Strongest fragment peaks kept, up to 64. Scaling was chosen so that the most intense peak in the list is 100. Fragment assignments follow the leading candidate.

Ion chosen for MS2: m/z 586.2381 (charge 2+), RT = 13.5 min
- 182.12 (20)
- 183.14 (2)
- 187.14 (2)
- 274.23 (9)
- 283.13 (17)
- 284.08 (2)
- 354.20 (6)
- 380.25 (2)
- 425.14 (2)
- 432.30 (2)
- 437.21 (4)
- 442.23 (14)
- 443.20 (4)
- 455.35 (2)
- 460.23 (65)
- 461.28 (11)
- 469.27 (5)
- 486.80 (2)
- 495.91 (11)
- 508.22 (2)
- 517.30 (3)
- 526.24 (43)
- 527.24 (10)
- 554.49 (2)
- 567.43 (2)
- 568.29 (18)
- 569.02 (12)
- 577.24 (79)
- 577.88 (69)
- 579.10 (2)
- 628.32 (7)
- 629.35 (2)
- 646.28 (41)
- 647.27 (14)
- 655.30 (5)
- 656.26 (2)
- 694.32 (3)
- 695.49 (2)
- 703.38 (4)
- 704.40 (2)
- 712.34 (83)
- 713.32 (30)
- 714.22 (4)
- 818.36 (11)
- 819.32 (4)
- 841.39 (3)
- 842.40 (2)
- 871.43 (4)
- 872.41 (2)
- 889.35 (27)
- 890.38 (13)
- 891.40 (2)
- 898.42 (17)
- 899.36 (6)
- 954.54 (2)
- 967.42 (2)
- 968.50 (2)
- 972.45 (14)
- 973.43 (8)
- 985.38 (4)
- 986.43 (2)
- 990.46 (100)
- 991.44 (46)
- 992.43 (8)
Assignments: y1 +Y at 182.12, y2 +T at 283.13, y3 +A at 354.20, y4 +D at 469.27, y5 +G at 526.24, y6 +E at 655.30, y7 +G at 712.34, y8 +E at 841.39, y9 +G at 898.42, y10 +S at 985.38, b2 +SV at 187.14, b3 +S at 274.23, b5 +GE at 460.23, b6 +G at 517.30, b7 +E at 646.28, b8 +G at 703.38, b9 +D at 818.36, b10 +A at 889.35, b11 +T at 990.46, y5-H2O at 508.22, y7-H2O at 694.32, y10-H2O at 967.42, b5-H2O at 442.23, b7-H2O at 628.32, b10-H2O at 871.43, b11-H2O at 972.45, precursor-H2O^2 at 577.24, b5 13C at 461.28, y5 13C at 527.24, b7-H2O 13C at 629.35, b7 13C at 647.27, y6 13C at 656.26, b8 13C at 704.40, y7 13C at 713.32, b9 13C at 819.32, y8 13C at 842.40, b10 13C at 890.38, y9 13C at 899.36, b11-H2O 13C at 973.43, y10 13C at 986.43, b11 13C at 991.44
Sequences that fit:
  SVSGEGEGDATY | secure
PTMs: none | Monoisotopic mass: 1170.4677 Da | Mass error: -5.1 ppm | Matched intensity: 82% | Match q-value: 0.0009 | Organism: Aequorea victoria | Observed mass: 1170.462 Da | Order not fixed by the main ion series: S1-V2

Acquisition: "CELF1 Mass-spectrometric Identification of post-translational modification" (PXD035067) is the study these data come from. This one is from Homo sapiens. Conditions of this sample: strain: MCF-10A; material: cells, GFP-CELF1 immunoprecipitate gel band; genotype: overexpression of GFP-tagged wild-type CELF1; extract: chymotrypsin digest. The protease here was chymotrypsin. Fragmentation: CID; instrument: Orbitrap Fusion Lumos. The fragment scans are low resolution (about ±0.5 m/z).